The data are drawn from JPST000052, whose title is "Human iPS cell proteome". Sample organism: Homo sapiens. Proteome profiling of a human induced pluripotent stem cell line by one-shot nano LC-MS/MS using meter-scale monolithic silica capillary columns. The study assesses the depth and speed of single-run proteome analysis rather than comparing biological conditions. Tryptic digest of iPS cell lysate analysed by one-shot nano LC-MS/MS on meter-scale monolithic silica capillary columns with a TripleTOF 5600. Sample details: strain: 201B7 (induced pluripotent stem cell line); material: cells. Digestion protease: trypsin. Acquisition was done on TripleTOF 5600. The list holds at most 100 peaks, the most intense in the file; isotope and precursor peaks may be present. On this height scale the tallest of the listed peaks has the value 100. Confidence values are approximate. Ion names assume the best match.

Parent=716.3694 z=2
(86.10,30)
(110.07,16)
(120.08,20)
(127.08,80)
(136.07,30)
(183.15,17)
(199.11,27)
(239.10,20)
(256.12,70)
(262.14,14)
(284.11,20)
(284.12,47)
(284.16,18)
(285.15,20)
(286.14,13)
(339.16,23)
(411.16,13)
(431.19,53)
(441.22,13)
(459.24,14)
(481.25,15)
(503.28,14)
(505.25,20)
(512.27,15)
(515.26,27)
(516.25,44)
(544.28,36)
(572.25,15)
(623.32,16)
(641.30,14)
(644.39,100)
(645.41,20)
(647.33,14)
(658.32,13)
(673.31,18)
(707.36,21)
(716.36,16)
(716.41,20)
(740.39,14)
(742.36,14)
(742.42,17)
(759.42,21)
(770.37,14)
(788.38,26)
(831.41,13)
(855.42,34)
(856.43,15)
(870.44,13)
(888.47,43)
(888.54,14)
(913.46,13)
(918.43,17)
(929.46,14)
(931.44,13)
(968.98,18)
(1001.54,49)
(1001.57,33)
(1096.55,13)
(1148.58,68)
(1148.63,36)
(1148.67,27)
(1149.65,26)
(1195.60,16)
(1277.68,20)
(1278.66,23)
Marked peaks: y6 = 647.33, y8 +LQ = 888.47, b4 = 431.19, b5 +L = 544.28, immonium L/I = 86.10, immonium F = 120.08
Matches: {"FEGPLLQQGVGMR": "90%"}
Calculated mass: 1430.7340 Da
Source protein: Pre-mRNA cleavage complex 2 protein Pcf11 (PCF11, O94913)
Position in protein: 943-955
Species: Homo sapiens
Precursor neutral mass: 1430.724 Da
Residues the ladder does not order: F1-P4, L6-Q7, Q8-R13